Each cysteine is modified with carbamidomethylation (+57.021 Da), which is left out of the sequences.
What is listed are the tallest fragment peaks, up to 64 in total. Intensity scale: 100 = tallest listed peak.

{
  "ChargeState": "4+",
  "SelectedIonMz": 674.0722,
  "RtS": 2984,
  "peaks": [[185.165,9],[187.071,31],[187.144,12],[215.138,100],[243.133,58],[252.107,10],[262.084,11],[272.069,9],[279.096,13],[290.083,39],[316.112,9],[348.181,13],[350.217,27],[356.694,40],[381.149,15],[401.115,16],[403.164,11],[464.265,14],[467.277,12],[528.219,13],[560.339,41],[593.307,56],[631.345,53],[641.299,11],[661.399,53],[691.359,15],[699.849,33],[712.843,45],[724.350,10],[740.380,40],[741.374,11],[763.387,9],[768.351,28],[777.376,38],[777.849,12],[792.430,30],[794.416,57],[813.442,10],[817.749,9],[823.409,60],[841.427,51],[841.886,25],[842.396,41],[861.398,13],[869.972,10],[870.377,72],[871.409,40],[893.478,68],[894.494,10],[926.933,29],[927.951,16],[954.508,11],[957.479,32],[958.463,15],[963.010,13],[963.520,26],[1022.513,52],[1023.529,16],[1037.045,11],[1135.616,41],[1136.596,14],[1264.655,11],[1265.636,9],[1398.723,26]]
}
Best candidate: VIHNEFTLGEECELETMTGEKVK
Reliability: 0.90
Alternative assignments: none
PTMs: only the fixed ones
Formula: C115H185N29O41S2
Mass error: -4.7 ppm
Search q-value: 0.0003
Species: Rattus norvegicus
Measured neutral mass: 2692.260 Da
Order not shown by the fragments: V1-H3, G19-K23
Assignments:
a(2) 185.165
GE internal 187.071
TL-CO internal 187.144
TL internal 215.138
EL internal 243.133
EC-H2O internal 272.069
EC internal 290.083
GEE internal 316.112
b(3) 350.217
CEL internal 403.164
b(4) 464.265
HNEF internal 528.219
y(5) 560.339
b(5) 593.307
y(6) 661.399
y(12)++ 712.843
b(6) 740.380
y(13)-H2O++ 768.351
y(13)++ 777.376
y(7) 792.430
b(7)-H2O 823.409
b(7) 841.427
y(14)++ 841.886
y(15)-H2O++ 861.398
y(8) 893.478
y(16)++ 926.933
b(8) 954.508
y(9) 1022.513
y(10) 1135.616
y(11) 1264.655

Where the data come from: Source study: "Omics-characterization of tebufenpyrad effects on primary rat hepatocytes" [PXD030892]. The origin of the sample is Rattus norvegicus. Sample details: treatment: vehicle (DMSO); dose: 0 µM (1% DMSO); time: 24 h. The proteins underwent trypsin digestion. MS used: Q Exactive.